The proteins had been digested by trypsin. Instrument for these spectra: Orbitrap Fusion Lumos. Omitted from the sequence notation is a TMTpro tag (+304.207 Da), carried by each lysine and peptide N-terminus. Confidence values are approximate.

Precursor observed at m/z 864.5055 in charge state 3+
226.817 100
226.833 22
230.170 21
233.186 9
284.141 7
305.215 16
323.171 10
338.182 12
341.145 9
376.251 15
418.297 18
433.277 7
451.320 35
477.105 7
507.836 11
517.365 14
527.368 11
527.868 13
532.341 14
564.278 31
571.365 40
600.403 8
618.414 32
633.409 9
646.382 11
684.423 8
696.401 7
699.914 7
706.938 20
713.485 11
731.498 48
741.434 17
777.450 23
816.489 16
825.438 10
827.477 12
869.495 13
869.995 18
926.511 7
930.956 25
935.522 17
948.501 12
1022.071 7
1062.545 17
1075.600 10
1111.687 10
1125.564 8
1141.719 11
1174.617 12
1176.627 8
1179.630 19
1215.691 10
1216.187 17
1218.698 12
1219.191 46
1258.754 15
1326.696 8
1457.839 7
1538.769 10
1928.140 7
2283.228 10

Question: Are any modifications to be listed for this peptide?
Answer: No, nothing to report.

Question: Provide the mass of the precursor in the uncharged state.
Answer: (m/z − 1.00728) × 3 = 2590.495 Da.

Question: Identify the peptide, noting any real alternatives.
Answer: AGVNGLFTDFPDKAVK (0.99)

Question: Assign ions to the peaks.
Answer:
451.320	y1
706.938	y7^2
1179.630	b9
305.215	whole tag
816.489	b6
376.251	b1
532.341	b3
527.868	y4^2 isotope
646.382	b4
527.368	y4^2
1538.769	b12
633.409	y6^2
1326.696	b10
433.277	b2
1022.071	y13-NH3^2
Probable second peptide in the scan: LVTLPPQPWEHYENMK, charge 3, m/z 864.14; its peaks: b2 517.365, b3 618.414, y3 696.401, b4 731.498, y6 1125.564